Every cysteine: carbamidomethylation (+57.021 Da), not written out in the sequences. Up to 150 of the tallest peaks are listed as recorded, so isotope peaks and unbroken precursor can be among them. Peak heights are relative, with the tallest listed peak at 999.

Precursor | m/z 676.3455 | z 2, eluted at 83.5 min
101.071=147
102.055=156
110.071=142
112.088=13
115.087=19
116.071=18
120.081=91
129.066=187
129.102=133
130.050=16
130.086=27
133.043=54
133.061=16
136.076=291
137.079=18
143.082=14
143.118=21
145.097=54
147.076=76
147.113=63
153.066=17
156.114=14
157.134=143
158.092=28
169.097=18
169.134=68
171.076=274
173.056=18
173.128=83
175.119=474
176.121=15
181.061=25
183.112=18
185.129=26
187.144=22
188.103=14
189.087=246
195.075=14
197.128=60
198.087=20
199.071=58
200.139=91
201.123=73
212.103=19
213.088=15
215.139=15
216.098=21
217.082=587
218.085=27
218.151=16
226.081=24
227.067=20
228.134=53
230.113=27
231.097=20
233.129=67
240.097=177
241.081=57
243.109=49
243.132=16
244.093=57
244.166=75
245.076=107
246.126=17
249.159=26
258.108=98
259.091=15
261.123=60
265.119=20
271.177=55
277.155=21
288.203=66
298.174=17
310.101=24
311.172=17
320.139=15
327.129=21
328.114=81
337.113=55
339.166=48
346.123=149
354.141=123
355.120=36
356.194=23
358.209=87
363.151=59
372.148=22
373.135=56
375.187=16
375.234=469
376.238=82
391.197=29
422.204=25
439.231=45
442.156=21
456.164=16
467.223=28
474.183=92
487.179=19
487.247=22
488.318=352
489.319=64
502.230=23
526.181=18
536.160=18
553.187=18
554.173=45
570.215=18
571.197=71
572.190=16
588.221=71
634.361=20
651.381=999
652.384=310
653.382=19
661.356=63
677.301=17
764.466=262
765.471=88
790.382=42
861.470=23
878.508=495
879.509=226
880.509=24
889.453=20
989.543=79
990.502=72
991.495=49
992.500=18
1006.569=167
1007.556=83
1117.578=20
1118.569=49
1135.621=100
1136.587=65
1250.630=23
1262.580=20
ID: TDEQNIYISIR - near certain
Elemental formula: C58H94N16O21
Theoretical neutral mass: 1350.6779 Da
Precursor error: -1.1 ppm
Bond coverage: 10 of 10
Neutral mass: 1350.676 Da
Peak labels: Q immonium 101.071, E immonium 102.055, R-NH3 immonium 112.088, Y immonium 136.076, Y immonium isotope 137.079, y1-NH3 158.092, internal IS-CO 173.128, y1 175.119, y1 isotope 176.121, internal IS-H2O 183.112, a2 189.087, b2-H2O 199.071, internal NI-CO 200.139, internal IS 201.123, b2 217.082, b2 isotope 218.085, internal DE-H2O 227.067, internal NI 228.134, internal EQ-CO 230.113, internal EQ-H2O 240.097, internal QN 243.109, internal DE 245.076, internal IY-CO 249.159, internal EQ 258.108, y2-NH3 271.177, internal IY 277.155, y2 288.203, b3-H2O 328.114, b3 346.123, internal EQN-H2O 354.141, internal QNI 356.194, y3-NH3 358.209, internal EQN 372.148, internal DEQ 373.135, y3 375.234, y3 isotope 376.238, internal NIY 391.197, b4 474.183, internal DEQN 487.179, y4 488.318, y4 isotope 489.319, b5-H2O 570.215, b5-NH3 571.197, b5 588.221, y5-NH3 634.361, y5 651.381, y5 isotope 652.384, y5 2nd isotope 653.382, y6 764.466, y6 isotope 765.471, y7 878.508, y7 isotope 879.509, y7 2nd isotope 880.509, y8-NH3 989.543, y8 1006.569, y10 1250.630

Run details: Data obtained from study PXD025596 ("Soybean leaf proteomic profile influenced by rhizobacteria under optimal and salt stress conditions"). This sample is of Glycine max origin. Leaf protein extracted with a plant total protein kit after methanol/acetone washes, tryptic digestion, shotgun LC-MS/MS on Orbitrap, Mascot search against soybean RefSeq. Experimental condition: material: leaf; setting: growth chamber, vermiculite; time: 28 days after planting. Digestion: trypsin. MS instrument: Q Exactive HF.